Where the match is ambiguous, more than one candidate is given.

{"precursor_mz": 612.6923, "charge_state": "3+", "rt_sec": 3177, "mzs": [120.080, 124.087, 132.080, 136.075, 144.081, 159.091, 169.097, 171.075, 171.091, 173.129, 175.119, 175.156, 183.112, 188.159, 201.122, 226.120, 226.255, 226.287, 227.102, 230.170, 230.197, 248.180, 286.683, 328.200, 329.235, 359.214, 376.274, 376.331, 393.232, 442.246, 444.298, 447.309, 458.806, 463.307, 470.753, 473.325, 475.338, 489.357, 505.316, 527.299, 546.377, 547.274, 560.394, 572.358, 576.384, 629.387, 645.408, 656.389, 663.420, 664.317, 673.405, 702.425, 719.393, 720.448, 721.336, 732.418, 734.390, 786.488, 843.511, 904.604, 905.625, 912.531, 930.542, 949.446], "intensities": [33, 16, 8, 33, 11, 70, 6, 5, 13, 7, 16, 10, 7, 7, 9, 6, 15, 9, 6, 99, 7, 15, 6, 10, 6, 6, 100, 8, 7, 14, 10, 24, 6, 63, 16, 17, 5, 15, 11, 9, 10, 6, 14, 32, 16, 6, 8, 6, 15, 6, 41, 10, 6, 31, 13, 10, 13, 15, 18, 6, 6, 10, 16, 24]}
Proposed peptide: [TMT6plex]-TIQTLGSWGSLSK[TMT6plex], 0.99
Modifications: a TMT 6/10/11-plex tag on the N-terminus and a TMT 6/10/11-plex tag on K13
Elemental formula: C77[13C]8H140N18[15N]2O24
Theoretical neutral mass: 1835.0558 Da
Precursor mass error: -0.4 ppm
Bonds covered: 11 of 12
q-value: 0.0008
Observed mass: 1835.055 Da
Stretches of unproven order: T1-I2
Annotation: 159.091 -> imm W | 173.129 -> internal SL-CO | 183.112 -> internal SL-H2O | 201.122 -> internal SL | 230.170 -> intact tag | 376.274 -> y1 | 444.298 -> b2 | 463.307 -> y2 | 572.358 -> b3 | 576.384 -> y3 | 645.408 -> y4-H2O | 663.420 -> y4 | 673.405 -> b4 | 720.448 -> y5 | 786.488 -> b5 | 843.511 -> b6 | 912.531 -> b7-H2O | 930.542 -> b7

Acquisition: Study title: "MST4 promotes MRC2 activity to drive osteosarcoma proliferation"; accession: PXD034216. Species of origin: Homo sapiens. Conditions of this sample: strain: SaOS-2; material: osteosarcoma cells; tmt mix: MST4 overexpression and empty vector control, three replicates each. Proteins were proteolysed with trypsin. The instrument was Orbitrap Fusion, and the fragmentation method was HCD.